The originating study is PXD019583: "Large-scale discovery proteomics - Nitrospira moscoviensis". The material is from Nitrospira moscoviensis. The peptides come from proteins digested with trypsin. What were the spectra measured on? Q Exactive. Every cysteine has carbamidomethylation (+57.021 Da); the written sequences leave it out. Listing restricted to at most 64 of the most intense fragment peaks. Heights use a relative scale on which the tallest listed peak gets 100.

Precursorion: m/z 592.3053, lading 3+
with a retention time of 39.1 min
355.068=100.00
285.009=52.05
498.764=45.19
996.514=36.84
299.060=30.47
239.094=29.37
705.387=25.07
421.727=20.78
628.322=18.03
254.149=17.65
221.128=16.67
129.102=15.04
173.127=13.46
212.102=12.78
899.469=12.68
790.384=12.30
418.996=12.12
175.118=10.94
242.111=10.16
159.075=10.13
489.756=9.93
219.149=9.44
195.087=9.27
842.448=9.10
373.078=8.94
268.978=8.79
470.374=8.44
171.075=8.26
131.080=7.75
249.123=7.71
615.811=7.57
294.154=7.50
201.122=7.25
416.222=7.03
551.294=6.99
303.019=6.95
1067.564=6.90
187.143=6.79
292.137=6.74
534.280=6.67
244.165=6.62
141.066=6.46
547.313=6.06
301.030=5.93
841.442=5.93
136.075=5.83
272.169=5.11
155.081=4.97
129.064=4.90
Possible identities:
1. GTLTFTSAPGHGTTVTAR, 0.99
Theoretical neutral mass: 1773.9010 Da; Mass error: -3.9 ppm; From protein: Oxygen sensor histidine kinase NreB (NITMOv2_2706, A0A0K2GES5); Position in protein: 371-388; Organism: Nitrospira moscoviensis; Measured neutral mass: 1773.894 Da; Residues the ladder does not order: G1-T2, L3-F5, T6-S7, G12-T13, T14-A17
Fragment ions:
ion	m/z
a2	131.08
b2-18	141.07
b2	159.08
y1	175.12
a3	244.17
b3-18	254.15
PGH internal	292.14
y8^2+	421.73
y10-18^2+	489.76
y10^2+	498.76
y11^2+	534.28
y5	547.31
y13^2+	628.32
y7	705.39
y8	842.45
y9	899.47
y10	996.51
y11	1067.56